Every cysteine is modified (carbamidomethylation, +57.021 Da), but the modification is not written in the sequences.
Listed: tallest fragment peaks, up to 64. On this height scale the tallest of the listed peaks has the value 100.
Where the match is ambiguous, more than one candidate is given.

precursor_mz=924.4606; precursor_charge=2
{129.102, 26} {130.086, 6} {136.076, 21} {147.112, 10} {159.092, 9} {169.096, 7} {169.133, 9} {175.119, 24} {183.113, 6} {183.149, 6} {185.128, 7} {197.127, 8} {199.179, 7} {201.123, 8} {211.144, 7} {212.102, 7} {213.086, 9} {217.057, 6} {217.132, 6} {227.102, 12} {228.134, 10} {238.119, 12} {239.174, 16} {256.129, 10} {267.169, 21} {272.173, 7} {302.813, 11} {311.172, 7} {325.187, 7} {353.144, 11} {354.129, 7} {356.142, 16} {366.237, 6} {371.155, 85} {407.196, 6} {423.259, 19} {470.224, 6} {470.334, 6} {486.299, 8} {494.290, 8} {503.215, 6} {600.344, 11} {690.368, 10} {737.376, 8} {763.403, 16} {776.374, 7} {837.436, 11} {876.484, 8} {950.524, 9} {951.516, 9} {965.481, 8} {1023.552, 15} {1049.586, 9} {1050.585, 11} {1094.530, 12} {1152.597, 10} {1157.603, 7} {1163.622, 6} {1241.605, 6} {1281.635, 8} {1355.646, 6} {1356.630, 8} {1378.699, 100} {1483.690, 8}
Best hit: [Acetyl]-VNDVPEEFLYNPLTR
Assignment confidence: highly likely, 85%
Next best: none in contention
PTMs: acetylation on the N-terminus
Molecular formula: C84H126N20O27
Precursor error: -1.9 ppm
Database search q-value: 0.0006
Source protein: SEC24 homolog B, COPII coat complex component (Sec24b, Q80ZX0)
Protein's organism: Mus musculus
Order not shown by the fragments: V1-N2, P12-T14
Peak annotations:
  136.076 imm Y
  169.133 internal VP-28
  175.119 y1
  183.149 internal PL-28
  197.127 internal VP
  211.144 internal PL
  212.102 internal NP
  227.102 internal PE
  228.134 a2
  238.119 b2-18
  256.129 b2
  325.187 internal NPL
  353.144 b3-18
  354.129 b3-17
  356.142 internal PEE
  371.155 b3
  470.224 b4
  486.299 y4
  600.344 y5
  763.403 y6
  876.484 y7
  1023.552 y8
  1152.597 y9
  1281.635 y10
  1378.699 y11

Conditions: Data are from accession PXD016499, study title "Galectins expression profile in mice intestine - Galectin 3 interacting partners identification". The sample material stems from Mus musculus. Sample conditions: strain: C57BL/6; material: jejunum enterocytes. The protease used was trypsin. Fragmentation technique: HCD.